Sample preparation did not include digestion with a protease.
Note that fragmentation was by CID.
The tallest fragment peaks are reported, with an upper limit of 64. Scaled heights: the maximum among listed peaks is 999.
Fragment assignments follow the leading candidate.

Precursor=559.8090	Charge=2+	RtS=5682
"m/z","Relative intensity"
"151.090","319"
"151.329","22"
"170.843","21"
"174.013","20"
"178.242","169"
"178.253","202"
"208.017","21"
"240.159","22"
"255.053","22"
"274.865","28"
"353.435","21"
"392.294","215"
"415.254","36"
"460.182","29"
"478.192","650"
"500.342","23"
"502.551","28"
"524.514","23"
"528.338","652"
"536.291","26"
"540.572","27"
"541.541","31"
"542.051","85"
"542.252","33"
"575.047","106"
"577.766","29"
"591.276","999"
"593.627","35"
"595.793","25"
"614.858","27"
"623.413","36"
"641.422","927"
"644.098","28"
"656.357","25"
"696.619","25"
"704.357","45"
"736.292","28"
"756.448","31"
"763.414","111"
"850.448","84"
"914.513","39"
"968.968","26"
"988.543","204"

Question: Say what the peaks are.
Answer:
b4	415.254
y4-H2O	460.182
y4	478.192
a5	500.342
b5	528.338
y5	591.276
b6-H2O	623.413
b6	641.422
y6	704.357
b7	756.448
b9	914.513

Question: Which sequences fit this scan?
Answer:
- STIIIIDGTW | 99%

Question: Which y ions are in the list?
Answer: y4, y5 and y6.

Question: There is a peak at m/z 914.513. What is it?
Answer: m/z 914.513 is identified as b9, representing the first 9 residues (STIIIIDGT), charge 1+.

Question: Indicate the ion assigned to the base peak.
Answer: m/z 591.276 is assigned as y5, that is, the last 5 residues (IDGTW), charge 1+.

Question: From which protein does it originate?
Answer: tRNA-uridine aminocarboxypropyltransferase 2 (DTWD2, Q8NBA8), residues 172 to 181.